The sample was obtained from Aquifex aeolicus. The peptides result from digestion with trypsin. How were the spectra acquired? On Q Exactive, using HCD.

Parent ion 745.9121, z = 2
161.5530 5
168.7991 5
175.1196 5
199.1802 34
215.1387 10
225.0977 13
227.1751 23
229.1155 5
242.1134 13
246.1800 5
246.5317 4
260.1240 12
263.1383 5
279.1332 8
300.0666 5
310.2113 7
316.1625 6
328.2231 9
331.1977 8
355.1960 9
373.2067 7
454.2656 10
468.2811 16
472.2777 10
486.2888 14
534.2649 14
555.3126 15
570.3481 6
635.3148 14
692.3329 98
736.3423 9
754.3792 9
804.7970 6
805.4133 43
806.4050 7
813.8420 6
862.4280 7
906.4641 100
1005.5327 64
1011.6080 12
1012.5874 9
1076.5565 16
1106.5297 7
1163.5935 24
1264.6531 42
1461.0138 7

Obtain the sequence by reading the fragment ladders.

The 2+ precursor at m/z 745.9121 corresponds to a neutral mass of 1489.810 Da.

y ladder, starting at 19.018 for water plus a proton, read from the C-terminus:
y1 175.1196: +156.1018 = R
y? 534.2649: +359.1453 = an unassigned stretch
y? 635.3148: +101.0499 = T
y? 692.3329: +57.0181 = G
y? 805.4133: +113.0804 = L/I
y? 906.4641: +101.0508 = T
y? 1005.5327: +99.0686 = V
y? 1076.5565: +71.0238 = A
y? 1163.5935: +87.0370 = S
y? 1264.6531: +101.0596 = T
Last y -> MH+ (whole peptide): 226.16 = a gap consistent with L/I + L/I

In the b series, reading runs from the N-terminus and begins at a proton (1.007):
b2 227.1751: +226.1678 = a gap consistent with L/I + L/I
b3 328.2231: +101.0480 = T
b5 486.2888: +158.0657 = possibly A + S, or G + T

These steps get as far as <gap 226.1678>TSAVTLGT<gap 359.1453>R, leaving the gaps open. Mass does not tell L from I, so L stands for either.

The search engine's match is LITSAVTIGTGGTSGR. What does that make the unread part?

LI weighs 226.168, for the gap of 226.1678.
GGTSG weighs 359.144, for the gap of 359.1453.
Peptide mass: 1489.810 Da (calculated).

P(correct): 0.99
Matched peaks: 175.12 [y(1)]; 534.26 [y(6)]; 635.31 [y(7)]; 692.33 [y(8)]; 805.41 [y(9)]; 906.46 [y(10)]; 1005.53 [y(11)]; 1076.56 [y(12)]; 1163.59 [y(13)]; 1264.65 [y(14)]; 227.18 [b(2)]; 328.22 [b(3)]; 486.29 [b(5)]; 310.21 [b(3)-18]; 468.28 [b(5)-18]; 199.18 [a(2)]; 215.14 [int. IT]; 242.11 [int. TSA-18]; 260.12 [int. TSA]; 373.21 [int. ITSA]